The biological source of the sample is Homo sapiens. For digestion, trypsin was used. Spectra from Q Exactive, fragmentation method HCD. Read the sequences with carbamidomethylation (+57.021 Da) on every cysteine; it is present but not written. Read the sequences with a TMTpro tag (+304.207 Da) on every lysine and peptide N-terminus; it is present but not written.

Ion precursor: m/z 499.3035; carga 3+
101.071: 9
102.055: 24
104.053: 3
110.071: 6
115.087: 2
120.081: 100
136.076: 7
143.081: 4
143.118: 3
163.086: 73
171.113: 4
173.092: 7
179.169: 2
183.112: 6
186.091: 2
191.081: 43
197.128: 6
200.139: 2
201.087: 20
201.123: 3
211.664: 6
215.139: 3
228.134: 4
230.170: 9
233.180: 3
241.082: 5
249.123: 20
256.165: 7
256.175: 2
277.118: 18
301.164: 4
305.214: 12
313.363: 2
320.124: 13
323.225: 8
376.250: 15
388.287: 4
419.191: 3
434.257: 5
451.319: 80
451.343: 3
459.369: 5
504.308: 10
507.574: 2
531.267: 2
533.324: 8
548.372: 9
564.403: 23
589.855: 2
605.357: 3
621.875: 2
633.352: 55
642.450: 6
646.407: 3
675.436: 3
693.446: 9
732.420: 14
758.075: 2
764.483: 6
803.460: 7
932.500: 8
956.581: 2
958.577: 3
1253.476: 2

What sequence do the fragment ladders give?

The precursor ion (m/z 499.3035, charge 3+) has a neutral mass of 1494.889 Da.

y ladder from the C-terminus, baseline water + proton = 19.018:
y1 451.319: +432.301 = K(+304.21)
y2 564.403: +113.084 = L/I
y3 693.446: +129.043 = E
y4 764.483: +71.037 = A
Final y -> MH+: 731.41 = an unassigned stretch

Take a proton (1.007) as the start and read the b series from the N-terminus:
b1 376.250: +375.243 = A with the terminal +304.21
b2 504.308: +128.058 = Q
b3 633.352: +129.044 = E
b4 732.420: +99.068 = V
b5 803.460: +71.040 = A
b6 932.500: +129.040 = E
MH+ minus water minus the last b ion: 545.39 = a gap consistent with K(+304.21) + L/I

The assignment is AQEVAELK, and calculation gives its mass as 1494.890 Da. The steps do not tell L from I, so the letters chosen there are not shown by the ladders.

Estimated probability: 0.99
Interpreted peaks:
- 451.319: y1
- 564.403: y2
- 693.446: y3
- 764.483: y4
- 376.250: b1
- 504.308: b2
- 633.352: b3
- 732.420: b4
- 803.460: b5
- 932.500: b6
- 675.436: y3-H2O
- 605.357: a3
- 101.071: imm. Q
- 102.055: imm. E
- 305.214: tag ion